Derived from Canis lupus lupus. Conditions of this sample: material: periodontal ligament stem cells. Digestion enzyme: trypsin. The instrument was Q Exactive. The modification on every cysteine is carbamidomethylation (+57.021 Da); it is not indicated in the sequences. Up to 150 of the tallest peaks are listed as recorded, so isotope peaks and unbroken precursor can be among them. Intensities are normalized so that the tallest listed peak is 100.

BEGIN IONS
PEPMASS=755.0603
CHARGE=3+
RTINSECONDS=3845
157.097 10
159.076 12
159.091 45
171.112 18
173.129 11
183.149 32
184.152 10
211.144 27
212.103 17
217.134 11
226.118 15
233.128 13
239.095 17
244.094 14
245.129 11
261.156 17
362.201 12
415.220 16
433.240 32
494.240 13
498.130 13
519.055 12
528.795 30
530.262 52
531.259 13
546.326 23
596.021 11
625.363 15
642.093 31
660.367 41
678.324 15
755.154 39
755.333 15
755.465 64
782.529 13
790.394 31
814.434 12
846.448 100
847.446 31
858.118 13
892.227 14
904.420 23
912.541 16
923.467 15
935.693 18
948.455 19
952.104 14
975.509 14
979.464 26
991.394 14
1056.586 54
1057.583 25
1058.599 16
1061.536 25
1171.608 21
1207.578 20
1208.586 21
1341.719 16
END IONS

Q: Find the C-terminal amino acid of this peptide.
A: Lysine, written K.

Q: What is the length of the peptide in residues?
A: Peptide length = 21 residues.

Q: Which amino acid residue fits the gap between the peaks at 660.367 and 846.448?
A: The gap comes to 186.081. The residue that fits is tryptophan (W), residue mass 186.079.

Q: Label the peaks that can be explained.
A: 157.097 b(2)+, 159.091 imm W, 171.112 GI internal, 183.149 PI-CO internal, 184.152 PI-CO internal isotope, 211.144 PI internal, 212.103 GGP internal, 217.134 PF-CO internal, 245.129 PF internal, 261.156 y(2)+, 362.201 y(3)+, 433.240 y(4)+, 528.795 y(9)++, 530.262 PFGID internal, 546.326 y(5)+, 660.367 y(6)+, 678.324 b(7)+, 846.448 y(7)+, 847.446 y(7)+ isotope, 979.464 b(10)+, 1056.586 y(9)+, 1057.583 y(9)+ isotope, 1171.608 y(10)+, 1207.578 b(12)+, 1208.586 b(12)+ isotope, 1341.719 y(12)+

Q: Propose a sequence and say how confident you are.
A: {"GVFGGPYPFGIDPIWNIATNK": "99%"}

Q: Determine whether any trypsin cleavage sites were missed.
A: Zero missed sites.

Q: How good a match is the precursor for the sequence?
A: Theoretical m/z 755.0564; mass error +5.2 ppm.

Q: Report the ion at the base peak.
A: m/z 846.448 represents y(7)+, namely the last 7 residues (WNIATNK), charge 1+.

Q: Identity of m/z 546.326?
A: The identity of the m/z 546.326 peak is y(5)+: the last 5 residues (IATNK), charge 1+.